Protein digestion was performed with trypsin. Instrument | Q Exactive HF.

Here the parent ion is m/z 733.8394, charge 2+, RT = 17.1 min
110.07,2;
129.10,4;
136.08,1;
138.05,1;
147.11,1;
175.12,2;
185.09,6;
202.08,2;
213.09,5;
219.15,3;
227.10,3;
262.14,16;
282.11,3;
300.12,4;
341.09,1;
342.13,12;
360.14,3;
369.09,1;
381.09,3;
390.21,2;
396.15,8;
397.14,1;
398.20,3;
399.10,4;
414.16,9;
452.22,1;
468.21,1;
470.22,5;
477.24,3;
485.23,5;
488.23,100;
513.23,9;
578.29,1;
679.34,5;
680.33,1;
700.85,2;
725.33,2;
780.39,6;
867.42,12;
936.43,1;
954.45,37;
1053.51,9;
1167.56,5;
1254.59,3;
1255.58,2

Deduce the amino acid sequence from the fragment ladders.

The neutral mass is 1465.664 Da for the 2+ precursor at m/z 733.8394.

y ladder from the C-terminus, baseline water + proton = 19.018:
y1 175.12: +156.10 = R
y ion 390.21: +215.09 = a gap that may be N + T, or Q + S (this step gives no order)
y ion 477.24: +87.03 = S
y ion 578.29: +101.05 = T
y ion 679.34: +101.05 = T
y ion 780.39: +101.05 = T
y ion 867.42: +87.03 = S
y ion 954.45: +87.03 = S
y ion 1053.51: +99.06 = V
y ion 1167.56: +114.05 = N
y ion 1254.59: +87.03 = S
From the end of the y ladder to the whole peptide (MH+): 212.08 = a gap that may be D + P (this step gives no order)

b ions read from the N-terminal end; the starting point is a proton (1.007):
b2 213.09: +212.08 = a gap that may be D + P (this step gives no order)
b3 300.12: +87.03 = S
b4 414.16: +114.04 = N
b5 513.23: +99.07 = V

That gives [212.08 Da]SNVSSTTTS[215.09 Da]R; these steps do not settle the rest.

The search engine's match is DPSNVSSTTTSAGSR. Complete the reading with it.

The gap of 212.08 is DP, calculated 212.080.
The gap of 215.09 is AGS, calculated 215.091.
Calculated mass 1465.664 Da; observed 1465.664 Da.

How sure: 0.99
Peak annotations: 175.12: y1 | 185.09: a2 | 202.08: int SN | 213.09: b2 | 282.11: b3-H2O | 300.12: b3 | 390.21: y4 | 396.15: b4-H2O | 397.14: b4-NH3 | 398.20: int PSNV | 414.16: b4 | 477.24: y5 | 485.23: a5 | 513.23: b5 | 578.29: y6 | 679.34: y7 | 725.33: p-NH3²⁺ | 780.39: y8 | 867.42: y9 | 936.43: y10-H2O | 954.45: y10 | 1053.51: y11 | 1167.56: y12 | 1254.59: y13